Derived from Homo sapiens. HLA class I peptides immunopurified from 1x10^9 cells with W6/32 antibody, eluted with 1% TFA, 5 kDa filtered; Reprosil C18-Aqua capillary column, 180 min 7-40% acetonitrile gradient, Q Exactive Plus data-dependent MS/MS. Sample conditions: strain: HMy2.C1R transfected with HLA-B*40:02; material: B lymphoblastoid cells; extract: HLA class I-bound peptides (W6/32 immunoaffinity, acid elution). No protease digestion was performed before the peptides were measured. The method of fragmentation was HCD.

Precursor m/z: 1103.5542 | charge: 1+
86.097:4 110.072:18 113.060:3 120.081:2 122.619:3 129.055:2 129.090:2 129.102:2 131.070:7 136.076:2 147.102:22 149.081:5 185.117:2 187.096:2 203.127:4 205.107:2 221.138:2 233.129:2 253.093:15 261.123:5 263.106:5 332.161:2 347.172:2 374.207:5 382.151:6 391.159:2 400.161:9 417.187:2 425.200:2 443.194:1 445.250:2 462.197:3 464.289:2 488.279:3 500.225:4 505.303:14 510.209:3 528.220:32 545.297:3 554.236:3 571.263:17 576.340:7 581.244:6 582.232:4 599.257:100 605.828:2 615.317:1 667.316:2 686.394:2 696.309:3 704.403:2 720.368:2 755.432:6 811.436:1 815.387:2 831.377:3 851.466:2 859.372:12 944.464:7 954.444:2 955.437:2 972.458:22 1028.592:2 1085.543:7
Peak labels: 599.257 is b5, 528.220 is b4, 972.458 is b8, 110.072 is H immonium, 571.263 is a5, 253.093 is b2, 505.303 is y4, 859.372 is b7, 400.161 is b3, 1085.543 is prec-H2O, 944.464 is a8, 576.340 is y5, 581.244 is b5-H2O, 261.123 is internal PY, 374.207 is internal PYL, 500.225 is a4, 582.232 is b5-NH3, 86.097 is L/I immonium, 696.309 is b6, 831.377 is a7, 462.197 is internal DFQA, 510.209 is b4-H2O, 391.159 is internal DFQ, 120.081 is F immonium, 347.172 is internal FQA, 851.466 is y7, 704.403 is y6, 332.161 is internal APY, 233.129 is internal PY-CO, 955.437 is b8-NH3, 136.076 is Y immonium, 954.444 is b8-H2O
Possible sequences:
* HDFQAPYLL (firm, 99%)
Modifications: none; Calculated mass: 1102.5447 Da; Error: +2.0 ppm; Matched intensity: 75%; Bond coverage: 7 of 8; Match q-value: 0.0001; Stretches of unproven order: H1-D2